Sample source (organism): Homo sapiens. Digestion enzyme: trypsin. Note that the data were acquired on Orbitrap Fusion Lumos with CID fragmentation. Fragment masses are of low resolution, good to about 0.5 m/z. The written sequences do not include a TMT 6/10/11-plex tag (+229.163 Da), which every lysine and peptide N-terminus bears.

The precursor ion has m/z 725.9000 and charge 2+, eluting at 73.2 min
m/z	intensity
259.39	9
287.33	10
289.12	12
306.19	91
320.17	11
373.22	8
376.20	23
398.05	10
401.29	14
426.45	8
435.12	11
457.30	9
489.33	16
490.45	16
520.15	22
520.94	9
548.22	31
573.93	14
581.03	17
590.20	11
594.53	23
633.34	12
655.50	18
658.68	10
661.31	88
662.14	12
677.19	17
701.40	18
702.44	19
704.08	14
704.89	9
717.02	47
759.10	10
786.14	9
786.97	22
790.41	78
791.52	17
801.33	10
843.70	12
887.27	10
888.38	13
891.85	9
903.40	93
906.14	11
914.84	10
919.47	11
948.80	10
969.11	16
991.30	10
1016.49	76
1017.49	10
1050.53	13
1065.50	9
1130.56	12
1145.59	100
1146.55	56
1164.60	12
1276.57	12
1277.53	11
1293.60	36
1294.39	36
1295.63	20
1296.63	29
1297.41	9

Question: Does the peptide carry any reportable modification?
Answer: No.

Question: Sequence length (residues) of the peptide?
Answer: 10 residues long.

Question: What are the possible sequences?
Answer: GNFLELLEMR, probability 99%

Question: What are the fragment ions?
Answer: 306.19 -> y2; 435.12 -> y3; 903.40 -> y7; 1050.53 -> y8; 1164.60 -> y9; 401.29 -> b2; 1016.49 -> b7; 1145.59 -> b8; 1276.57 -> b9; 289.12 -> y2-NH3; 373.22 -> a2; 633.34 -> a4; 548.22 -> y4 or b3; 661.31 -> y5 or b4; 790.41 -> y6 or b5; 717.02 -> p-H2O(2+); 1017.49 -> b7 M+1; 1146.55 -> b8 M+1; 1277.53 -> b9 M+1